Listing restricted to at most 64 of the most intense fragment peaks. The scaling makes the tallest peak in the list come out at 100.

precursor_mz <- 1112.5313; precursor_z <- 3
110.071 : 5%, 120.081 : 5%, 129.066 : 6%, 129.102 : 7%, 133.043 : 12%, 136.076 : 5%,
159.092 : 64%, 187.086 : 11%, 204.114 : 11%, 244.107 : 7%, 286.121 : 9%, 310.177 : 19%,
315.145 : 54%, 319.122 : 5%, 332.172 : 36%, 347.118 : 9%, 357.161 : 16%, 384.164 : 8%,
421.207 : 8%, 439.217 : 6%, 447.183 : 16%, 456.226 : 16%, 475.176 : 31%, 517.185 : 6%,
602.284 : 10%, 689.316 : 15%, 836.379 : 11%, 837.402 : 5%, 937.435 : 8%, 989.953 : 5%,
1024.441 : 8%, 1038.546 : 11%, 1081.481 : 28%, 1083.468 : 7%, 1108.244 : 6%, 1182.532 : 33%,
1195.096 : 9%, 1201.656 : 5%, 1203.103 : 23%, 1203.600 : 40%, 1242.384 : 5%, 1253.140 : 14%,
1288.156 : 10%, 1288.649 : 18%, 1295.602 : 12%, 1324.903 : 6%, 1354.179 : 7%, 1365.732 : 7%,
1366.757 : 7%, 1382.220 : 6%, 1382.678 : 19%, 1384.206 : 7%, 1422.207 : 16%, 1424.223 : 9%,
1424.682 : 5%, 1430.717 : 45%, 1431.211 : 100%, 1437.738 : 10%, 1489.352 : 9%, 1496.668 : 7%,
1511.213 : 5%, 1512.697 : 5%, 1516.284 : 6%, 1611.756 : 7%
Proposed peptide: AGWC(+57.02)PGMAVPTRIDVLN(+0.98)NSLTGSTFSYEYK [favoured, 65%]; AGWC(+57.02)PGMAVPTRIDVLNN(+0.98)SLTGSTFSYEYK [outside chance, 25%]
Localization is not certain.
Fragment matches (top candidate):
ion	m/z
imm. F	120.081
b2	129.066
y1-H2O	129.102
imm. C(cam)	133.043
imm. Y	136.076
imm. W	159.092
int GW	244.107
int PGM	286.121
y2	310.177
b3	315.145
int WC(+57.02)-CO	319.122
int WC(+57.02)	347.118
int PGMA	357.161
y3-H2O	421.207
y3	439.217
a4	447.183
int PGMAV	456.226
b4	475.176
y4	602.284
y5	689.316
y6	836.379
y7	937.435
y9	1081.481
y10	1182.532
y21-NH3^2	1195.096
y21^2	1203.600
y22^2	1253.140
y23^2	1288.649
y11	1295.602
y24^2	1354.179
y25^2	1382.678
y26-H2O^2	1422.207
y26^2	1431.211
y13	1496.668
y27^2	1511.213
b14	1512.697
b15	1611.756

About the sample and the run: Proteins were cut into peptides with trypsin. The instrument in this experiment was LTQ Orbitrap Velos.